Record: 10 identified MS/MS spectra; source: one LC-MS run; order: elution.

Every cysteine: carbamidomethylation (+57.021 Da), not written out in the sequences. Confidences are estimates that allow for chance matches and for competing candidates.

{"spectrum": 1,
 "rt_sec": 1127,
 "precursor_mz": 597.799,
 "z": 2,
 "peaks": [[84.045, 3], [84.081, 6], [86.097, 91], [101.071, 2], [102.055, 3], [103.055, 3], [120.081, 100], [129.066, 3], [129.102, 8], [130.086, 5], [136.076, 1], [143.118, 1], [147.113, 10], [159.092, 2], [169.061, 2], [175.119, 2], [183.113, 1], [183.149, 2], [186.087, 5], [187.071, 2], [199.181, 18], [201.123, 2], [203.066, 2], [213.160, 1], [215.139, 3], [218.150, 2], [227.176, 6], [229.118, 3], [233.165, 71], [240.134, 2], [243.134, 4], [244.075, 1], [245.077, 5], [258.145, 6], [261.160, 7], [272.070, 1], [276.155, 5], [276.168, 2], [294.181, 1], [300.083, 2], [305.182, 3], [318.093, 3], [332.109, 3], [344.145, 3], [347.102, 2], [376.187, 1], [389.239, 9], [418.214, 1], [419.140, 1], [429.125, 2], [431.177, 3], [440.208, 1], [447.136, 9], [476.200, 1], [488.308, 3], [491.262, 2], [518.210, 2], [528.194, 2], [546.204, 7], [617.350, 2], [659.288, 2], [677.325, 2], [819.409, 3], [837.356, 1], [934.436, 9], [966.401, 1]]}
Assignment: FIDSDEVIEK (99%)
Calculated monoisotopic mass: 1193.5816 Da | Residues the ladder does not order: F1-I2, S4-D5
What each peak is: imm F (120.081), imm L/I (86.097), a2 (233.165), y1 (147.113), int. DSDE (447.136), y3 (389.239), y8 (934.436), y1-H2O (129.102), b2 (261.160), imm K-NH3 (84.081), y2-H2O (258.145), y2 (276.155), int. DE (245.077), y1-NH3 (130.086), int. IE (243.134), int. SDE (332.109), int. DEV (344.145), y4 (488.308), imm E-H2O (84.045), int. ID (229.118), int. IE-CO (215.139), int. DSD (318.093), int. IDSD (431.177), imm E (102.055), y7 (819.409), int. DSD-H2O (300.083), int. DS (203.066), y5 (617.350), int. ID-CO (201.123), b3 (376.187), int. VI (213.160)

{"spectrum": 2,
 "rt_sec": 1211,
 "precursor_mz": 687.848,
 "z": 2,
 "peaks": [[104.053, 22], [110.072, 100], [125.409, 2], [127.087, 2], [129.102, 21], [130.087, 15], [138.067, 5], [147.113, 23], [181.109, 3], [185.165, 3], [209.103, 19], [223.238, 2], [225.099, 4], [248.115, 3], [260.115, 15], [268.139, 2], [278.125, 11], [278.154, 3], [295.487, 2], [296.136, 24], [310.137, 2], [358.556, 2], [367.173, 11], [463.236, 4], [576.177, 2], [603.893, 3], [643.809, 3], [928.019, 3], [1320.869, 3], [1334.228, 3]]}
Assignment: ASHAMTSLINAMK (90%)
Calculated monoisotopic mass: 1373.6795 Da | Residues the ladder does not order: A1-H3, M5-I9, N10-A11
What each peak is: imm H (110.072), b3 (296.136), y1 (147.113), imm M (104.053), y1-H2O (129.102), int. HA (209.103), y1-NH3 (130.087), b4 (367.173), b3-H2O (278.125), int. SH (225.099), y4 (463.236), y2 (278.154), y12-NH3^2+ (643.809), int. HA-CO (181.109), a3 (268.139)

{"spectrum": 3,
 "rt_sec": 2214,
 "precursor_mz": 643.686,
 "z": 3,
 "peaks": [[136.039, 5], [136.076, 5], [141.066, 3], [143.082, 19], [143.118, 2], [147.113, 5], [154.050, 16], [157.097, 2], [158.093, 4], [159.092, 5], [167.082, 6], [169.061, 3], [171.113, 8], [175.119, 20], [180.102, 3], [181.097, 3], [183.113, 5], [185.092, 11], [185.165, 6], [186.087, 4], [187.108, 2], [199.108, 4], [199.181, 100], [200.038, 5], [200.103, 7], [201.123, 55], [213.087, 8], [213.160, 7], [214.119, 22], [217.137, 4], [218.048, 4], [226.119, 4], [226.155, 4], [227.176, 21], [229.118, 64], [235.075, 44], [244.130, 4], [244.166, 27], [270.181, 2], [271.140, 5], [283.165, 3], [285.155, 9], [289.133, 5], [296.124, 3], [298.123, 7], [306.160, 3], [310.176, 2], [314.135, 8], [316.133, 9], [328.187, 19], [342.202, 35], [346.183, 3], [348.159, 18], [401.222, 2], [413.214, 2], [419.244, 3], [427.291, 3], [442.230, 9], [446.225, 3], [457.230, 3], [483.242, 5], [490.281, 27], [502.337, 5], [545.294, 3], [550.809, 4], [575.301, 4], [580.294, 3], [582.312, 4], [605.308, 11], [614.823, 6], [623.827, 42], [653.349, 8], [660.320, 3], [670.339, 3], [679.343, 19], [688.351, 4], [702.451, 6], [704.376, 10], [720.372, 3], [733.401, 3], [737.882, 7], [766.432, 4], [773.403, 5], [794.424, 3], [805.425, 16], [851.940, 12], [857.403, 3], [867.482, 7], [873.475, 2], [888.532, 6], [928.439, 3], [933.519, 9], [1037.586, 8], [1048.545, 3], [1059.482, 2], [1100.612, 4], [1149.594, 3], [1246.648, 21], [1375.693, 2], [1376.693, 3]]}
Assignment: LIDIVEPTDKTVDALMR (99%)
Calculated monoisotopic mass: 1928.0289 Da | Residues the ladder does not order: none
What each peak is: a2 (199.181), int. ID (229.118), int. TV (201.123), y11^2+ (623.827), b3 (342.202), y4 (490.281), b2 (227.176), y11 (1246.648), y1 (175.119), int. DIV (328.187), y12-H2O^2+ (679.343), y7 (805.425), y15^2+ (851.940), y5 (605.308), y6 (704.376), y8 (933.519), int. PTDK (442.230), int. PT-CO (171.113), int. PTD (314.135), y13^2+ (737.882), int. IV (213.160), int. IV-CO (185.165), y11-H2O^2+ (614.823), y2-NH3 (289.133), int. TV-H2O (183.113), y10^2+ (575.301), int. PT (199.108), y1-NH3 (158.093), y12^2+ (688.351), int. DK (244.130), y9 (1048.545), y2 (306.160), y12 isotope (1376.693), int. PTD-H2O (296.124), y10 (1149.594), int. PT-H2O (181.097), int. DIVE (457.230), int. TDKT (446.225), y3 (419.244), y14^2+ (794.424), y12 (1375.693)

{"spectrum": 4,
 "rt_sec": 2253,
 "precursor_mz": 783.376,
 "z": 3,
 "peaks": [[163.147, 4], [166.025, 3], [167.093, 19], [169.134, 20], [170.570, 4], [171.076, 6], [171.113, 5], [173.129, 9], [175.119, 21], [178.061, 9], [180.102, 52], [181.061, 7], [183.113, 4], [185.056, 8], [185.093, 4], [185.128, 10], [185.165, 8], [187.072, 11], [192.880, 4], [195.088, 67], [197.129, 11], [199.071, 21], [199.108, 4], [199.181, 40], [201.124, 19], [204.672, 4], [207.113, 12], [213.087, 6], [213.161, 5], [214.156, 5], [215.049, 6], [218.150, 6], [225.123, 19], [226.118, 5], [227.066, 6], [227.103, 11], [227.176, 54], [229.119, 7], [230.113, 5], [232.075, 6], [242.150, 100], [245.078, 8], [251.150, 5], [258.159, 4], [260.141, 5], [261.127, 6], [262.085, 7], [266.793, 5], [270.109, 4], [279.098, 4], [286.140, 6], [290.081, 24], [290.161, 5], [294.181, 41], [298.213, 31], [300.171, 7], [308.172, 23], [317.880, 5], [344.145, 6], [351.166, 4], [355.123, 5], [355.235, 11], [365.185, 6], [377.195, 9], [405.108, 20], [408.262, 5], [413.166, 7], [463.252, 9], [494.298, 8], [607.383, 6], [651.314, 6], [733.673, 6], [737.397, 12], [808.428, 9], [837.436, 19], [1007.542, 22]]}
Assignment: GHISLSAAACEDEGIDDLSLFK (90%)
Calculated monoisotopic mass: 2347.1002 Da | Residues the ladder does not order: G1-H2, S4-A8, C10-E13, G14-I15, S19-L20, F21-K22
What each peak is: b2 (195.088), y2 (294.181), b3 (308.172), y9 (1007.542), int. CED (405.108), y7 (837.436), a2 (167.093), b8 (737.397), b9 (808.428), b4-H2O (377.195), y4 (494.298), y5 (607.383), int. GID (286.140), int. IDD (344.145), int. SAA (230.113), b3-H2O (290.161)

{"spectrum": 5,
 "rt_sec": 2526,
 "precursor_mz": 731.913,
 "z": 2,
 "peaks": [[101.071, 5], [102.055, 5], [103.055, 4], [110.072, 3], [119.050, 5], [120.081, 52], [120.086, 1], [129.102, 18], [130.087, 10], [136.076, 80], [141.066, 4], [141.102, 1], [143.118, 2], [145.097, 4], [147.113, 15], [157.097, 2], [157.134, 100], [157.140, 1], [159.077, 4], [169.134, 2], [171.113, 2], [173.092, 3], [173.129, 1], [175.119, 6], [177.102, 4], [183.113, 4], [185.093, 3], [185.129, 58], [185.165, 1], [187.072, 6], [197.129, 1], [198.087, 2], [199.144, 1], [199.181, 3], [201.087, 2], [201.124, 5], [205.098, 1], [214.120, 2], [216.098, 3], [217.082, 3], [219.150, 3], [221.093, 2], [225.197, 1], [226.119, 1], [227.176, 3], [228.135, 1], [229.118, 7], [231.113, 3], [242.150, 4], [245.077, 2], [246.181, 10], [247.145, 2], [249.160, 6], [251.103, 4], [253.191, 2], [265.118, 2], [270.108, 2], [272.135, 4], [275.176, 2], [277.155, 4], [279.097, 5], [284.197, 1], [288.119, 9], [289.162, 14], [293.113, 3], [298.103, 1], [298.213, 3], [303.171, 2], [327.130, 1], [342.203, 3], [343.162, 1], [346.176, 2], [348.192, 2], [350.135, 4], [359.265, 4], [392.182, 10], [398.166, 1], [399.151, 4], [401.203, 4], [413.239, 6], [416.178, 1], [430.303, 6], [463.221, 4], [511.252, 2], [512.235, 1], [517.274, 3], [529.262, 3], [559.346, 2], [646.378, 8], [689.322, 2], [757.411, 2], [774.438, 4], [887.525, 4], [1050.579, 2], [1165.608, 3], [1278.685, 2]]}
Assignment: AILDYLQSEALVK (99%)
Calculated monoisotopic mass: 1461.8079 Da | Residues the ladder does not order: A1-I2
What each peak is: a2 (157.134), imm Y (136.076), b2 (185.129), y1-H2O (129.102), y1 (147.113), y1-NH3 (130.087), int. LDY (392.182), y2 (246.181), int. SEA (288.119), y6 (646.378), int. LD (229.118), y4 (430.303), int. YL-CO (249.160), b4 (413.239), imm E (102.055), int. DY (279.097), imm Q (101.071), int. LD-CO (201.124), int. SEAL (401.203), y8 (887.525), int. DY-CO (251.103), int. YL (277.155), y3 (359.265), int. LQ (242.150), y7 (774.438), int. IL-CO (199.181), b3 (298.213), int. SE (217.082), int. ILD (342.203), y10 (1165.608), int. IL (227.176), int. QS (216.098), int. EA-CO (173.092), y7-NH3 (757.411), int. SEA-H2O (270.108), int. EA (201.087), int. QS-H2O (198.087), y5 (559.346), y9 (1050.579), y11 (1278.685), int. QSEA (416.178), int. ALV (284.197)

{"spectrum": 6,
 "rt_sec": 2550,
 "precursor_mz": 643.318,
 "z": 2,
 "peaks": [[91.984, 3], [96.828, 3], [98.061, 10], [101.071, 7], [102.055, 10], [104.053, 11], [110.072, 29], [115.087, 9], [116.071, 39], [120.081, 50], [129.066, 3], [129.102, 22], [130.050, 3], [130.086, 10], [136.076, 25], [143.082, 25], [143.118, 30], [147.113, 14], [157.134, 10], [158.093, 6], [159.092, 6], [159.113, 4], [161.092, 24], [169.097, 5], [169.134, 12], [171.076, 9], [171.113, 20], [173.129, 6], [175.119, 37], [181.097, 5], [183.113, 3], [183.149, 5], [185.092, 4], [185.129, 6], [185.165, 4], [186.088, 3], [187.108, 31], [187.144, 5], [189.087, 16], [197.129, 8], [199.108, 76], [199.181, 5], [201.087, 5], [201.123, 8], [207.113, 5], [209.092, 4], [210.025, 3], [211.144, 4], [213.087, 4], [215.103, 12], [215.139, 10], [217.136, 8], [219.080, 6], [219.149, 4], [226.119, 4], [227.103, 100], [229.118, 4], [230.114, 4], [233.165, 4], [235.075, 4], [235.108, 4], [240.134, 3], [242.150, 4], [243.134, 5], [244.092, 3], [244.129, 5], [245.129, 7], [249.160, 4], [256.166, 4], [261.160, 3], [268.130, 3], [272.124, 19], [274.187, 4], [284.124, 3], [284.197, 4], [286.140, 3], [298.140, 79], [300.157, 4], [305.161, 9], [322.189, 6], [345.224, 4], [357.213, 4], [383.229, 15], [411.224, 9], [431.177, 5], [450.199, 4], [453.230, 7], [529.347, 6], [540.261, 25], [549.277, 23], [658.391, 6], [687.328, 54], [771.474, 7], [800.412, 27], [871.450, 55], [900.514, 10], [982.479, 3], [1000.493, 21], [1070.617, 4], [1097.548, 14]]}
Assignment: STPEAIFSMFR (99%)
Calculated monoisotopic mass: 1284.6173 Da | Residues the ladder does not order: S1-T2
What each peak is: int. PEA (298.140), y7 (871.450), y5 (687.328), imm F (120.081), y1 (175.119), y6 (800.412), y4 (540.261), a2 (161.092), y9^2+ (549.277), y8 (1000.493), b2 (189.087), y9 (1097.548), imm M (104.053), imm E (102.055), b2-H2O (171.076), y2-NH3 (305.161), int. PEAI (411.224), y3 (453.230), y1-NH3 (158.093), y2 (322.189), y8-H2O (982.479), b3-H2O (268.130), b3 (286.140)

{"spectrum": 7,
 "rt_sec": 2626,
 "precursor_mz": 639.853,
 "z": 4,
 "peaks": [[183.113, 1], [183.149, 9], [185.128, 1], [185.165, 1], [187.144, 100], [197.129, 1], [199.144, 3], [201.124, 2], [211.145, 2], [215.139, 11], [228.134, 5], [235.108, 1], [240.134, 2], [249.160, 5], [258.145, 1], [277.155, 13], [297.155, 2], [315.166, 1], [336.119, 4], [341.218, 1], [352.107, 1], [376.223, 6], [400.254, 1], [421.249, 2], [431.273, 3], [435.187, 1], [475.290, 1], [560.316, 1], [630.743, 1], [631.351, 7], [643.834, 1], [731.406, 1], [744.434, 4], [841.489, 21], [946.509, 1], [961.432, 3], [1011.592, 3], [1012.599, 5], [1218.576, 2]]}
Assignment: TINDALRDFELSGIGLPLAEQKR (90%)
Calculated monoisotopic mass: 2555.3708 Da | Residues the ladder does not order: T1-I2, N3-I14, G15-L16, Q21-R23
What each peak is: a2 (187.144), y7 (841.489), b2 (215.139), int. LP-CO (183.149), y5 (631.351), int. IN (228.134), y6 (744.434), y9 (1011.592), y3 (431.273), int. LP (211.145), y7^2+ (421.249), int. LS (201.124), int. LSG-H2O (240.134), y4 (560.316), int. LS-H2O (183.113), b2-H2O (197.129), int. LSG (258.145), int. SGIG (315.166), int. AL (185.128), int. GIGL (341.218)

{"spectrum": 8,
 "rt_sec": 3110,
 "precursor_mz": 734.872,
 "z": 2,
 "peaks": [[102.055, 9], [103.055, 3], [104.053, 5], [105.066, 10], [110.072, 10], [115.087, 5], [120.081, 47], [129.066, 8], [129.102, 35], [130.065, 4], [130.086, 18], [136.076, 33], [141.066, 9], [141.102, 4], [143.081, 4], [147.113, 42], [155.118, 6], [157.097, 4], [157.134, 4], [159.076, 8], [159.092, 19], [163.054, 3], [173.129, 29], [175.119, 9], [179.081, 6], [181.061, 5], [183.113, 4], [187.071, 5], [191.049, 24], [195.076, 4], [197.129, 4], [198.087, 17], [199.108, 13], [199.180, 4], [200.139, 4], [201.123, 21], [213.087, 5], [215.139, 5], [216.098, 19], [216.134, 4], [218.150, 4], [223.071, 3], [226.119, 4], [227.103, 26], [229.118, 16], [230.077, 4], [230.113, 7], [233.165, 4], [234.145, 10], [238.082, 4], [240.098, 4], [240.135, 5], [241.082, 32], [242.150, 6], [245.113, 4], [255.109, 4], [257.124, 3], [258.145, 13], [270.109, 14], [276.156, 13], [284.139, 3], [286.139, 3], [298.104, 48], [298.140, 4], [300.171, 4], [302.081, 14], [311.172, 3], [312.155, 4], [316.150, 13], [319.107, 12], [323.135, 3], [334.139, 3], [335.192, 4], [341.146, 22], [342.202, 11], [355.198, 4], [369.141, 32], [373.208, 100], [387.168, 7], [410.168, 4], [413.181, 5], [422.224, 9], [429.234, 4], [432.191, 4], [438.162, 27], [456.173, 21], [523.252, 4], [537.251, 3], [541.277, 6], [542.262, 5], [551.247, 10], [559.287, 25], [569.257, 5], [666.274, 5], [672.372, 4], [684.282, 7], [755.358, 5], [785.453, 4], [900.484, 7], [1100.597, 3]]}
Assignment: [Gln->pyro-Glu]-QEGASIDIIWPEK (99%)
Calculated monoisotopic mass: 1467.7246 Da | Residues the ladder does not order: Q1-E2
What each peak is: y3 (373.208), b3 (298.104), y1 (147.113), y1-H2O (129.102), b2 (241.082), b4 (369.141), int. SI-CO (173.129), b5-H2O (438.162), int. PE (227.103), y4 (559.287), a4 (341.146), b5 (456.173), int. SI (201.123), int. GAS (216.098), imm W (159.092), y1-NH3 (130.086), int. GAS-H2O (198.087), int. ID (229.118), a3 (270.109), int. SID (316.150), y2-H2O (258.145), int. PE-CO (199.108), y2 (276.156), int. IDI (342.202), b6-H2O (551.247), imm E (102.055), int. AS-H2O (141.066), int. GA (129.066), int. AS (159.076), y7 (900.484), b7 (684.282), y4-H2O (541.277), b6 (569.257), int. EG (187.071), a2 (213.087), int. WPE (413.181), y4-NH3 (542.262), b7-H2O (666.274), int. IW (300.171), y6 (785.453), int. SI-H2O (183.113), y5 (672.372), int. SID-H2O (298.140), y3-H2O (355.198), int. SIDI (429.234), y9 (1100.597), b2-H2O (223.071), int. WP (284.139)

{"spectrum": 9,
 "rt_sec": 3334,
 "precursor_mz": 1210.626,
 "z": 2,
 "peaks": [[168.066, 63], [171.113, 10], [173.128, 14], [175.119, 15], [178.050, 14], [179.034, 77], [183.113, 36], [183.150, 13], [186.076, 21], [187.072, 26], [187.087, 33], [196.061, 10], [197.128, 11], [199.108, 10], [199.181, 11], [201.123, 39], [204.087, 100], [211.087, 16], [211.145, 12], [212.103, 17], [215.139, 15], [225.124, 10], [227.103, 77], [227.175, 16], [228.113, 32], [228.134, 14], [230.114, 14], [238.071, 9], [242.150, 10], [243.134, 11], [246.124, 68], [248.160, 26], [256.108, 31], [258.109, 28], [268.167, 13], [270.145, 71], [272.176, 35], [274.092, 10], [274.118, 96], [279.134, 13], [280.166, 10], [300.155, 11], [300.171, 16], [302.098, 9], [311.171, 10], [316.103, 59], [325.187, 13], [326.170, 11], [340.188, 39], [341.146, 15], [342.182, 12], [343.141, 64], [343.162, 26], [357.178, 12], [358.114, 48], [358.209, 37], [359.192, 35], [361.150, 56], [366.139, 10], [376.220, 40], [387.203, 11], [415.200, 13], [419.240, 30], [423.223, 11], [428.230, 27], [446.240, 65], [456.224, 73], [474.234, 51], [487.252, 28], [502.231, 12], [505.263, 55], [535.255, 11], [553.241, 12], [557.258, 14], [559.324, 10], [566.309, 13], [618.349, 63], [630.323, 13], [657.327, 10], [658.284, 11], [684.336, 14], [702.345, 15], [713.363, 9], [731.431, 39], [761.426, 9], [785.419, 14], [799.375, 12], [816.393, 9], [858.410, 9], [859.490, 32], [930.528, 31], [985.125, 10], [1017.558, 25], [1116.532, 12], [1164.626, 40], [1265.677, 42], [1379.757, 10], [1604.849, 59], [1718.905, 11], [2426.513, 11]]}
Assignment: LSSWIDNPELTFSAQLLEQTK (99%)
Calculated monoisotopic mass: 2419.2271 Da | Residues the ladder does not order: L1-S2, S3-W4, I5-D6, P8-L10, T20-K21
What each peak is: b4-H2O (456.224), b3-H2O (270.145), a4 (446.240), int. SSW-H2O (343.141), y5 (618.349), y14 (1604.849), int. SSW (361.150), y4 (505.263), b4 (474.234), y11 (1265.677), y10 (1164.626), y3 (376.220), b2 (201.123), y6 (731.431), int. PEL (340.188), y3-H2O (358.209), b2-H2O (183.113), y3-NH3 (359.192), y7 (859.490), y8 (930.528), y4-H2O (487.252), int. IDN (343.162), y2 (248.160), y9 (1017.558), int. NPE (341.146), b6 (702.345), a2 (173.128), b6-H2O (684.336), int. WID (415.200), int. SWID (502.231), y15 (1718.905), int. SWI (387.203), b7 (816.393)

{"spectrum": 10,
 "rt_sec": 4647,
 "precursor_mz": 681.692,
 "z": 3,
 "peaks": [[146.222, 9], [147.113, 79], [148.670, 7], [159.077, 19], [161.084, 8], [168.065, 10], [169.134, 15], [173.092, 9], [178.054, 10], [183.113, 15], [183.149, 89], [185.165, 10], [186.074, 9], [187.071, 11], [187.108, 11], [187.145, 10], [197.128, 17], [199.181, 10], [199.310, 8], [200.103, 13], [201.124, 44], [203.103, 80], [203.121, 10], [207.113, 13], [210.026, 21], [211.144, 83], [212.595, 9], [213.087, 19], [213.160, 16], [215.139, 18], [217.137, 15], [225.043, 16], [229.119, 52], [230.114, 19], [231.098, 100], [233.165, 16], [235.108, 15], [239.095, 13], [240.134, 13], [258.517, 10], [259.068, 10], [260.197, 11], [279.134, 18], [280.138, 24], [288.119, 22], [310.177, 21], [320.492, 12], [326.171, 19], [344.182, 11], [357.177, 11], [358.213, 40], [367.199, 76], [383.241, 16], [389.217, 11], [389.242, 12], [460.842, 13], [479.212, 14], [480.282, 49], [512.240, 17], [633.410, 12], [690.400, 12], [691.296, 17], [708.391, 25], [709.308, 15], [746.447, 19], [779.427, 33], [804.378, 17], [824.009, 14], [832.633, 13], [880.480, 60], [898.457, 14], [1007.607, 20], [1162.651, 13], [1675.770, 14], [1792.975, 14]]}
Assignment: TELDSYLVEITADILGYK (99%)
Calculated monoisotopic mass: 2042.0460 Da | Residues the ladder does not order: T1-E2, D4-Y6, L7-I10, D13-I14
What each peak is: b2 (231.098), a2 (203.103), y1 (147.113), y3 (367.199), y8 (880.480), y4 (480.282), y7 (779.427), y6 (708.391), int. TAD (288.119), y2 (310.177), b2-H2O (213.087), b3-H2O (326.171), b6-H2O (691.296), b7-H2O (804.378), b6 (709.308), int. LDSY (479.212), b3 (344.182)

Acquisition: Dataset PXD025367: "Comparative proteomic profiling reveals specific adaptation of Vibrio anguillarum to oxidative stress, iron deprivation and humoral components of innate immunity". The sample derives from Vibrio anguillarum. Cultures in LB with 2% salt (LBs20) at 25°C harvested at several OD600 values or grown in M9va with salmon serum; pellet and secretome separated, bead homogenization, TCA precipitation, trypsin digestion, nanoLC-MS/MS on Ultimate 3000 with Q Exactive. Protease: trypsin. Spectra were acquired by HCD fragmentation; the instrument was Q Exactive.